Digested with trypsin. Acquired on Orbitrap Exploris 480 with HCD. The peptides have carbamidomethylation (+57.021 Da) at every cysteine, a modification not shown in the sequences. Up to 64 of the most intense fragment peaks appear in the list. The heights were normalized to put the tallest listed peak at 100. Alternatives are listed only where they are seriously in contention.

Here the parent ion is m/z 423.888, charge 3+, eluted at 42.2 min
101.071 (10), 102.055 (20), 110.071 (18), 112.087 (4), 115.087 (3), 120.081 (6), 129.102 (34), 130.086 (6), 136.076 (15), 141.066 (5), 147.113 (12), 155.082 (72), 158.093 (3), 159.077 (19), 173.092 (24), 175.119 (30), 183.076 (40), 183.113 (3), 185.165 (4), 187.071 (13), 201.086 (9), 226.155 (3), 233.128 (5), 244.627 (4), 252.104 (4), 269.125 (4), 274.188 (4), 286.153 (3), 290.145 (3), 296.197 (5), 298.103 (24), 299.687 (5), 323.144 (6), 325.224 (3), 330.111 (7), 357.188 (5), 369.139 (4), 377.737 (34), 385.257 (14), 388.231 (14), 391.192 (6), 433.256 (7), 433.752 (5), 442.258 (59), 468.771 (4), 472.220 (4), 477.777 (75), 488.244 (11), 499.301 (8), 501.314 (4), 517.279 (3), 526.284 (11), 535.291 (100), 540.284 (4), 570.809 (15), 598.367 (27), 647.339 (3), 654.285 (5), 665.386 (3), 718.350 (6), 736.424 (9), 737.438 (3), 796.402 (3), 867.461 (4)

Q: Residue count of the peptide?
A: It has 11 residues.

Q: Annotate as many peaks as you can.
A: y1 = 175.119, y2 = 274.188, y3 = 388.231, y4 = 501.314, y5 = 598.367, y5^2 = 299.687, y6^2 = 377.737, y7^2 = 442.258, y8^2 = 477.777, y9^2 = 535.291, y10^2 = 570.809, b2 = 201.086, y1-17 = 158.093, y6-17 = 737.438, y7-18^2 = 433.256, y8-18^2 = 468.771, y9-18^2 = 526.284, b2-18 = 183.076, b3-18 = 298.103, b4-18 = 369.139, b6-18 = 654.285, a1 = 102.055, a2 = 173.092, internal AD-28 = 159.077, internal AD = 187.071, internal ER = 286.153, internal AER = 357.188, imm R-17 = 112.087

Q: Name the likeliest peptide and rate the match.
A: EADAERPLNVR
Probability: 99%

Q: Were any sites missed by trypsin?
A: Missed cleavages: none.

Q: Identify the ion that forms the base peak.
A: The ion observed at m/z 535.291 is y9^2. It represents the last 9 residues (DAERPLNVR), charge 2+.

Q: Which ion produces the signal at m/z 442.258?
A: The ion observed at m/z 442.258 is y7^2. It represents the last 7 residues (ERPLNVR), charge 2+.

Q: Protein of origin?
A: 2-dehydropantoate 2-reductase (RL1813, Q1MIA2, Rhizobium johnstonii), residues 53 to 63 (other genes whose proteins hold it: 12).